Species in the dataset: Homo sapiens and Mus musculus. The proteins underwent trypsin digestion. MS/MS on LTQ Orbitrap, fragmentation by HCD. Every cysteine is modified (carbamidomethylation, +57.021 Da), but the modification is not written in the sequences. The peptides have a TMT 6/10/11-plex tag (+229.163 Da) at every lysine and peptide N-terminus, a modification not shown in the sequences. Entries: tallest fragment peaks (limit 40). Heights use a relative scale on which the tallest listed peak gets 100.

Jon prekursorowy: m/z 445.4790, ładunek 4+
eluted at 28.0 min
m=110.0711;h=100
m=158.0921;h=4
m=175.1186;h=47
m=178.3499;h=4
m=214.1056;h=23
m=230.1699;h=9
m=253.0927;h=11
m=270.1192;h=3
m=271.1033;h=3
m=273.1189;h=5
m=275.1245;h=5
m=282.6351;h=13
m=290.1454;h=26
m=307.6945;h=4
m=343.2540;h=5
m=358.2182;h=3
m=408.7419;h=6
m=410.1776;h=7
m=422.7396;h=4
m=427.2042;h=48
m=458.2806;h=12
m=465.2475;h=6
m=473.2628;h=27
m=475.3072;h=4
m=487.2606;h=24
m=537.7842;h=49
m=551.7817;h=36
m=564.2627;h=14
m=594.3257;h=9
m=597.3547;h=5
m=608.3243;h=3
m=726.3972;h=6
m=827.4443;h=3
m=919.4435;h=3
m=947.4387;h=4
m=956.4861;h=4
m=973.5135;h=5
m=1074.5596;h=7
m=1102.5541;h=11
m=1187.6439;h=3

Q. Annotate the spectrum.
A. y1+ +R = 175.12; y2+ +D = 290.15; y3+ +H = 427.20; y3++ = 214.11; y4+ +H = 564.26; y4++ = 282.64; b1+ +L = 343.25; b2+ +D = 458.28; b3++ +R = 307.69; b5++ +ET = 422.74; b6+ +E = 973.51; b6++ = 487.26; b7+ +E = 1102.55; b7++ = 551.78; b8++ +L = 608.32; y1-NH3+ = 158.09; y2-NH3+ = 273.12; y3-NH3+ = 410.18; b3-NH3+ = 597.35; b4-NH3+ = 726.40; b5-NH3+ = 827.44; b6-NH3+ = 956.49; a7+ = 1074.56; int. HD = 253.09; int. HH = 275.12; imm(H) = 110.07; tag ion = 230.17

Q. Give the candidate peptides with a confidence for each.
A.
- LDRETEELHHDR - high

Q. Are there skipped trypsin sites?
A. Uncut after R3; total 1.

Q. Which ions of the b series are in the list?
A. b1, b2, b3, b5, b6, b7 and b8.

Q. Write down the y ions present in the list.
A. y1, y2, y3 and y4.

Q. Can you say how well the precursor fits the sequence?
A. The calculated value is m/z 445.4800, and the resulting error is -2.3 ppm.